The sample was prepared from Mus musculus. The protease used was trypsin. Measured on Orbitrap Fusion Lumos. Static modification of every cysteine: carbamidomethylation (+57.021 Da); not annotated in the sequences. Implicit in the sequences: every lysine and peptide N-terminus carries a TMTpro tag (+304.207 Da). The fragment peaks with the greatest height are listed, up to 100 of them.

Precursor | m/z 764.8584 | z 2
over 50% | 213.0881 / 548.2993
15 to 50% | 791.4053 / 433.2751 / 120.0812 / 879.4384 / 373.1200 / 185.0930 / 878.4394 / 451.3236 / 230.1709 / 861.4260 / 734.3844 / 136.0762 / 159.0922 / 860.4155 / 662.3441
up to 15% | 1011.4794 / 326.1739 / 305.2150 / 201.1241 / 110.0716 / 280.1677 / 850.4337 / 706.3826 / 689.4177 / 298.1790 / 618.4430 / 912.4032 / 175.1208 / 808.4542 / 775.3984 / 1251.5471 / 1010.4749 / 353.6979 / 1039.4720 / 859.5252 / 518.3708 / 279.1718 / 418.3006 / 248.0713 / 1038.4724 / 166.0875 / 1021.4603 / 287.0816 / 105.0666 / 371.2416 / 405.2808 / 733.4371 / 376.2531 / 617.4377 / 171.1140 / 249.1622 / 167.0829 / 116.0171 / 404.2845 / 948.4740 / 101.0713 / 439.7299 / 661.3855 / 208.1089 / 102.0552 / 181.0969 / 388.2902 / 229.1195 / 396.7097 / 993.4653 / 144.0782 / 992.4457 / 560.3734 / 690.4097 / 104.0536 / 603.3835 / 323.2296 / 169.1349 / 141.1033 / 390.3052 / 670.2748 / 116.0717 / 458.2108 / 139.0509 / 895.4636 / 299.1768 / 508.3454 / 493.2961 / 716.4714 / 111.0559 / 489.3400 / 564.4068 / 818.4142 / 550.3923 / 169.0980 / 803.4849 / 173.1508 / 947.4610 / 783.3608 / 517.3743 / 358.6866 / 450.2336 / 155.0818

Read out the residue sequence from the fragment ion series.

Precursor: m/z 764.8584; charge: 2+; neutral mass: 1527.702 Da.

b ions, from the N-terminus, starting at a proton (1.007):
b1 433.2751: +432.2678 = Q with the terminal +304.21
b2 548.2993: +115.0242 = D
b3 734.3844: +186.0851 = W
b4 791.4053: +57.0209 = G
b5 878.4394: +87.0341 = S
b6 1038.4724: +160.0330 = C(+57.02)
(MH+ - H2O) less the final b ion: 472.23 = a gap, left open

What the steps support is QDWGSC[gap 472.23]; they leave the rest open.

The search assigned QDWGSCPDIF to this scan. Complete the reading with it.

The gap of 472.23 is PDIF, calculated 472.232.
Whole peptide: calculated 1527.699 Da, measured 1527.702.

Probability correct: 0.99
Fragment matches: 166.0875 is y1 | 279.1718 is y2 | 433.2751 is b1 | 548.2993 is b2 | 734.3844 is b3 | 791.4053 is b4 | 878.4394 is b5 | 1038.4724 is b6 | 405.2808 is a1 | 706.3826 is a3 | 1010.4749 is a6 | 326.1739 is int(PDI) | 373.1200 is int(CPD) | 101.0713 is imm(Q) | 120.0812 is imm(F) | 159.0922 is imm(W) | 305.2150 is whole tag | 879.4384 is b5 M+1 | 1039.4720 is b6 M+1
Probable co-eluting peptide: AIAELGIYPAVDPLDSTSR, 3+, precursor 764.75. Ions: 175.1208 is y1 | 450.2336 is y4 | 489.3400 is b2 | 560.3734 is b3 | 689.4177 is b4 | 775.3984 is y7 | 859.5252 is b6